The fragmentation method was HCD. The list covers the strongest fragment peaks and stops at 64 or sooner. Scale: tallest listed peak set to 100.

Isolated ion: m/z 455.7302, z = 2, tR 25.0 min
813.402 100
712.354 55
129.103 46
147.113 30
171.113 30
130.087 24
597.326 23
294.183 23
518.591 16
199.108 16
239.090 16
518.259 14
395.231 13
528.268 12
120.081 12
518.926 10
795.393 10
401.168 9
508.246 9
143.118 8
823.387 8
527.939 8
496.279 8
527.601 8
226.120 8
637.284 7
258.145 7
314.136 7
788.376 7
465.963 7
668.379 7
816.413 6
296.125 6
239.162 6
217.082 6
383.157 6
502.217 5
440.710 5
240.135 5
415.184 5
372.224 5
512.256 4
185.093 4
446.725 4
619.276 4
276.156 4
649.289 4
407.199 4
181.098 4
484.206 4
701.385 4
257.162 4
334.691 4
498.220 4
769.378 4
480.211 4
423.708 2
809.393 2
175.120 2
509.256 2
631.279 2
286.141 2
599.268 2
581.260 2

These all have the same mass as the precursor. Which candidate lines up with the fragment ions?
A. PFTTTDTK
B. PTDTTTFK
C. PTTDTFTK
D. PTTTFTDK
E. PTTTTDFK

Answer: B

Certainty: 0.99
What each peak is:
m/z 120.08: immonium F
m/z 129.10: y1-18
m/z 130.09: y1-17
m/z 147.11: y1
m/z 171.11: a2
m/z 181.10: b2-18
m/z 199.11: b2
m/z 217.08: int TD
m/z 286.14: a3
m/z 294.18: y2
m/z 296.13: b3-18
m/z 314.14: b3
m/z 395.23: y3
m/z 415.18: b4
m/z 446.73: parent-18(2+)
m/z 496.28: y4
m/z 498.22: b5-18
m/z 597.33: y5
m/z 599.27: b6-18
m/z 712.35: y6
m/z 795.39: y7-18
m/z 813.40: y7